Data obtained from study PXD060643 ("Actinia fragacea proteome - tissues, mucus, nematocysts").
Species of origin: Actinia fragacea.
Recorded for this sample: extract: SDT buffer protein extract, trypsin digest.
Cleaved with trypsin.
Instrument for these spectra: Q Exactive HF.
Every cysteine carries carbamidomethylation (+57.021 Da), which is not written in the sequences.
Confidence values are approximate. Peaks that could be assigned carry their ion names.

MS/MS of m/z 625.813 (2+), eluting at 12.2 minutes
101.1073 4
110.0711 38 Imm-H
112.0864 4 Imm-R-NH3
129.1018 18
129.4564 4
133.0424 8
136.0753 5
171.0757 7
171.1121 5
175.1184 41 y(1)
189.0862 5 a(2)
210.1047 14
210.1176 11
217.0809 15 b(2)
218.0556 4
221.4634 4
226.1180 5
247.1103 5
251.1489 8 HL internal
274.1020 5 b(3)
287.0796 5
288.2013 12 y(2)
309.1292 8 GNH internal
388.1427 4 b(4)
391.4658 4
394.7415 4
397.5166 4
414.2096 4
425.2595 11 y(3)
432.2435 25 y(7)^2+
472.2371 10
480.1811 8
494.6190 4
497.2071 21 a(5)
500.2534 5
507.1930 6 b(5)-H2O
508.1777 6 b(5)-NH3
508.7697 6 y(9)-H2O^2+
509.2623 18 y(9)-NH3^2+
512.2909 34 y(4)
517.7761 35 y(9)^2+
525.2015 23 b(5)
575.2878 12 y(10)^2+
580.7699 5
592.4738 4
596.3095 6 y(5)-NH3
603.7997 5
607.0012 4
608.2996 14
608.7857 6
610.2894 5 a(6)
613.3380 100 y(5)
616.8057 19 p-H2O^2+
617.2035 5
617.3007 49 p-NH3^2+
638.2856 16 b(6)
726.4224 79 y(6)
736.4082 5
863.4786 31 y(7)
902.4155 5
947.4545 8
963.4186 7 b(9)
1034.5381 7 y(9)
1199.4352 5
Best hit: TDGNHLTSHLR (confident)
Modified residues: none | Chemical formula: C51H83N19O18 | Share of listed intensity explained: 76% | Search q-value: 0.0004 | Cleavage: one end was not made by the enzyme